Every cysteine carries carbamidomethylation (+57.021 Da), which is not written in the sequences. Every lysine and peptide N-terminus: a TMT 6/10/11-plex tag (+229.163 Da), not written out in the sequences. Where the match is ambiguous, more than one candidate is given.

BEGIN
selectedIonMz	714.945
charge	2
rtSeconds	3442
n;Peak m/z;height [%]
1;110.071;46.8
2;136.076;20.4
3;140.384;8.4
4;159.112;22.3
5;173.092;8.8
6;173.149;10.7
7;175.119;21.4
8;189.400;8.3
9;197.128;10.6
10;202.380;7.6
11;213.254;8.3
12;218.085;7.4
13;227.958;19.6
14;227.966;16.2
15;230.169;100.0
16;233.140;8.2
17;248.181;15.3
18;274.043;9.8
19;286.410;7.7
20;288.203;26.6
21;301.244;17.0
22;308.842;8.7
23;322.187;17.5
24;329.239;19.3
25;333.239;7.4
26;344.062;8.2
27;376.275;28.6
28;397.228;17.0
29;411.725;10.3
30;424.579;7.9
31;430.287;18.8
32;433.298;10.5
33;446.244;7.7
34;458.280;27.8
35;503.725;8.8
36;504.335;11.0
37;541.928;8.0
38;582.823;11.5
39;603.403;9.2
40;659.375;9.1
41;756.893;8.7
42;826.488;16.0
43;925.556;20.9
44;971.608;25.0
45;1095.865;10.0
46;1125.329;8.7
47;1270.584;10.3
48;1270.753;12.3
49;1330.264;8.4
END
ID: VEPSALVQK (prob. 0.99)
Mods: only the fixed ones; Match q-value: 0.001; Species: Drosophila melanogaster; Measured neutral mass: 1427.875 Da
Assigned peaks:
y1	376.275
y2	504.335
y3	603.403
y7	971.608
b1	329.239
b2	458.280
b6	826.488
b7	925.556
a1	301.244
a2	430.287
tag ion	230.169

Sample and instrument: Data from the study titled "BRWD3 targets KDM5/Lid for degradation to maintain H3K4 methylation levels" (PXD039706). organism=Drosophila melanogaster. Recorded for this sample: material: embryos; time: 18-24 h after egg laying; extract: anti-HA immunoprecipitation; mixed conditions: BRWD3-HA IP and Oregon-R control IP, 3 replicates each. The peptides come from proteins digested with trypsin. Tandem mass spectra were obtained on Orbitrap Fusion by means of HCD fragmentation.